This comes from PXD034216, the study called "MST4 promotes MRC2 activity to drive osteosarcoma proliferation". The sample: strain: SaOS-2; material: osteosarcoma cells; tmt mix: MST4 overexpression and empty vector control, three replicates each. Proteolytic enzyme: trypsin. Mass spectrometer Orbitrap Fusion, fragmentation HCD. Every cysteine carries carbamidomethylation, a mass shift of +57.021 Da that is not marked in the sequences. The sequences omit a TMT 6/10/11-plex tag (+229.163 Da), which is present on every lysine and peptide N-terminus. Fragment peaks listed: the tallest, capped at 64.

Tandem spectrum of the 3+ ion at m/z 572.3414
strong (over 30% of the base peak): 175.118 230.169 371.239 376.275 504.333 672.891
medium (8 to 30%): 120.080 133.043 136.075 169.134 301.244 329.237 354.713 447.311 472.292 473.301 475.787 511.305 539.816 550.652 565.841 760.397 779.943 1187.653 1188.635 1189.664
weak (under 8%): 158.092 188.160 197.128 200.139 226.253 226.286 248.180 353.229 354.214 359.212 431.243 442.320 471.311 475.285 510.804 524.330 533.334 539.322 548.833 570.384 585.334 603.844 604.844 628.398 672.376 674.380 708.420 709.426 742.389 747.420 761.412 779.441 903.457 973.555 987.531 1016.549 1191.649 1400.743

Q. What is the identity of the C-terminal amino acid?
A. Arginine (R).

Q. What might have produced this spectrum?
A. {"VLSEKDVDPVR": "99%"}

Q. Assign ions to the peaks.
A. 371.239 (y3), 230.169 (cleaved tag), 672.891 (b8²⁺), 175.118 (y1), 565.841 (b6²⁺), 329.237 (b1), 301.244 (a1), 158.092 (y1-NH3), 585.334 (y5), 354.214 (y3-NH3), 442.320 (b2), 353.229 (y3-H2O)

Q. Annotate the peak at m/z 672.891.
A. Ion: b8²⁺. m/z: 672.891. Corresponds to the first 8 residues (VLSEKDVD), charge 2+.

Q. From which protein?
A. DNA-directed RNA polymerase II subunit RPB1 (POLR2A, P24928), residues 1346 to 1356.

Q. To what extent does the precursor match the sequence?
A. The calculated m/z equals 572.3416; accordingly, the error equals -0.4 ppm.

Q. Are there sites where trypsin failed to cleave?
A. Yes, 1: after K5.